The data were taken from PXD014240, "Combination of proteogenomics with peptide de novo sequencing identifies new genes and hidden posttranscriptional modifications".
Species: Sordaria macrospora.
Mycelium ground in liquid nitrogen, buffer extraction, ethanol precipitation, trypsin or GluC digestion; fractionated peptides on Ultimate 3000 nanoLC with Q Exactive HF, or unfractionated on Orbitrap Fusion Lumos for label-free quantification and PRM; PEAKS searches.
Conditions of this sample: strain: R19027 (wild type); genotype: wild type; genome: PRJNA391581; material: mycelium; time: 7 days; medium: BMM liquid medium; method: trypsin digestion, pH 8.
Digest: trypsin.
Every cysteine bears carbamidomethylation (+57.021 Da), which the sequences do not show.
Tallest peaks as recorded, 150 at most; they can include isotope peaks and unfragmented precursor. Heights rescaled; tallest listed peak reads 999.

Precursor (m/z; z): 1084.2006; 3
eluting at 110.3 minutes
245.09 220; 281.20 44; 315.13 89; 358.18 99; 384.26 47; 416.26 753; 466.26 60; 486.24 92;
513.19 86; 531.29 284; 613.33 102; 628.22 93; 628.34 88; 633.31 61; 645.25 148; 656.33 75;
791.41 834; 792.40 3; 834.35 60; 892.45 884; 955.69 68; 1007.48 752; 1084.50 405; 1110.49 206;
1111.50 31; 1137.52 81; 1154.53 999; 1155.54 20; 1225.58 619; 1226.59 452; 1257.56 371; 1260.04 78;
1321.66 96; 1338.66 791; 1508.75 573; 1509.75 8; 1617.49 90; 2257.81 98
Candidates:
1) NAESENPTGPIFPM[+15.9949]IQGILAFDTPYN[+0.9840]GLAR [90%]
Mods: oxidation on M14 and deamidation on N26 | Chemical formula: C145H220N36O47S | Calculated monoisotopic mass: 3249.5652 Da | Bonds covered: 13 of 29 | Source protein: DUF676 domain-containing protein (SMACR_07853, A0A8S8ZFI6) | Residues the ladder does not order: N1-E3, S4-N6, P7-I11, P13-Q16, G17-I18, P24-Y25, G27-R30
Fragment assignments:
  245.09 internal PM[+15.9949]
  315.13 b(3)
  358.18 internal PM[+15.9949]I
  416.26 y(4)
  466.26 internal PTGPI
  486.24 internal PM[+15.9949]IQ
  513.19 b(5)-H2O
  531.29 y(5)
  613.33 internal PTGPIF
  628.22 b(6)-NH3
  645.25 b(6)
  791.41 y(7)
  892.45 y(8)
  1007.48 y(9)
  1110.49 b(11)
  1111.50 b(11) iso1
  1137.52 y(10)-NH3
  1154.53 y(10)
  1155.54 y(10) iso1
  1225.58 y(11)
  1257.56 b(12)
  1321.66 y(12)-NH3
  1338.66 y(12)
  1508.75 y(14)
  1509.75 y(14) iso1